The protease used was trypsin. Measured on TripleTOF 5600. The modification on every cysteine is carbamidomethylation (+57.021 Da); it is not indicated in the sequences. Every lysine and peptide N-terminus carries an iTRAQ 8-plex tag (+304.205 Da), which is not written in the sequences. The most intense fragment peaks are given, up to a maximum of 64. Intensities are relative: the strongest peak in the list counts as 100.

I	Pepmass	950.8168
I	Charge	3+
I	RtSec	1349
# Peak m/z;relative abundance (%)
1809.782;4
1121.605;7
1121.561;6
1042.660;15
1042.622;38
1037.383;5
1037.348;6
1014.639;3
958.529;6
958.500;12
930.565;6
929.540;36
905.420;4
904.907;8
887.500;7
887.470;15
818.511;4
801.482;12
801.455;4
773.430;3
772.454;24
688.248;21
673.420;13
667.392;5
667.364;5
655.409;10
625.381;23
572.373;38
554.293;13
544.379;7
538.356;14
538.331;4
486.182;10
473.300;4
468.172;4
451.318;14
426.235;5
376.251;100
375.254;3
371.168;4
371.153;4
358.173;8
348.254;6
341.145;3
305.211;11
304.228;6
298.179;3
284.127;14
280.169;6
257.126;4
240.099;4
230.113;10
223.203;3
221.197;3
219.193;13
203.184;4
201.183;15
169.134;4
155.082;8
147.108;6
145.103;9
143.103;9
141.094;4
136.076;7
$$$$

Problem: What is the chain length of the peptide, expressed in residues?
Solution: Peptide length = 21 residues.

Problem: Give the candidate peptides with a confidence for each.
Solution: APVTQQLPGESDSDYADFSSK
P(correct): 99%

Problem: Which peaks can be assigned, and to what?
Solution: [(451.32, "y1"), (538.36, "y2"), (625.38, "y3"), (772.45, "y4"), (887.47, "y5"), (958.53, "y6"), (1121.56, "y7"), (904.91, "y14^2+"), (376.25, "b1"), (473.30, "b2"), (572.37, "b3"), (673.42, "b4"), (801.48, "b5"), (929.54, "b6"), (1042.62, "b7"), (655.41, "b4-H2O"), (348.25, "a1"), (544.38, "a3"), (155.08, "internal PG"), (230.11, "internal TQ"), (257.13, "internal QQ"), (284.13, "internal PGE"), (298.18, "internal PVT"), (358.17, "internal TQQ"), (426.24, "internal PVTQ"), (486.18, "internal PGESD"), (554.29, "internal PVTQQ"), (136.08, "immonium Y"), (305.21, "tag ion")]

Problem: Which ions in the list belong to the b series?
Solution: b1, b2, b3, b4, b5, b6 and b7.